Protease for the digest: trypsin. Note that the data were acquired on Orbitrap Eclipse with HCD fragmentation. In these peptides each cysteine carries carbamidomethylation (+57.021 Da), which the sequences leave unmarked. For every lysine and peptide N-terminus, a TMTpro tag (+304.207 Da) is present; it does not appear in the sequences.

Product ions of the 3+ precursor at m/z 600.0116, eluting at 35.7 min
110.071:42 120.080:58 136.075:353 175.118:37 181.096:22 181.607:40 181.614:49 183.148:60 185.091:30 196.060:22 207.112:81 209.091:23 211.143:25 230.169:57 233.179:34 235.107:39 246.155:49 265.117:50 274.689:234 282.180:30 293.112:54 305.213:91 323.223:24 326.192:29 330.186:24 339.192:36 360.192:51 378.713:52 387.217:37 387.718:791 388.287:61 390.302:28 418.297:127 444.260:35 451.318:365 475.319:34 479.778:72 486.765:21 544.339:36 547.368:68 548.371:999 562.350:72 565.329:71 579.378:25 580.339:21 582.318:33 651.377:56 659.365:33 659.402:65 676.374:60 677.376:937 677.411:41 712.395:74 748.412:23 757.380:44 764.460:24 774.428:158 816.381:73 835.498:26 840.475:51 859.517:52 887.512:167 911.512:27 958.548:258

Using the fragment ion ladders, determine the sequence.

Precursor at m/z 600.0116 and 3+, hence neutral mass 1797.013 Da.

y ions read from the C-terminal end; the starting point is water plus a proton (19.018):
y1 451.318: +432.300 = K(+304.21)
y2 548.371: +97.053 = P
y3 677.411: +129.040 = E
y4 840.475: +163.064 = Y
y5 911.512: +71.037 = A
Gap from the last y ion to MH+: 886.51 = unidentified residues

From the N-terminus, the b series, with one proton (1.007) as its origin:
b1 418.297: +417.290 = L/I with the terminal +304.21
b2 475.319: +57.022 = G
b3 562.350: +87.031 = S
b4 677.376: +115.026 = D
b5 774.428: +97.052 = P
b6 887.512: +113.084 = L/I
b7 958.548: +71.036 = A

Peptide: IGSDPLAYEPK | calculated mass: 1797.017 Da. The ladders do not distinguish L from I.

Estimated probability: 0.99
Identified fragments:
548.371  y2
677.376  b4
451.318  y1
136.075  immonium Y
958.548  b7
274.689  y2++
887.512  b6
774.428  b5
418.297  b1
305.213  tag ion
207.112  AY-CO internal
562.350  b3
659.402  y3-H2O
183.148  PL-CO internal
293.112  YE internal
859.517  a6
840.475  y4
265.117  YE-CO internal
677.411  y3
235.107  AY internal
544.339  b3-H2O
475.319  b2
659.365  b4-H2O
282.180  PLA internal
390.302  a1
911.512  y5
211.143  PL internal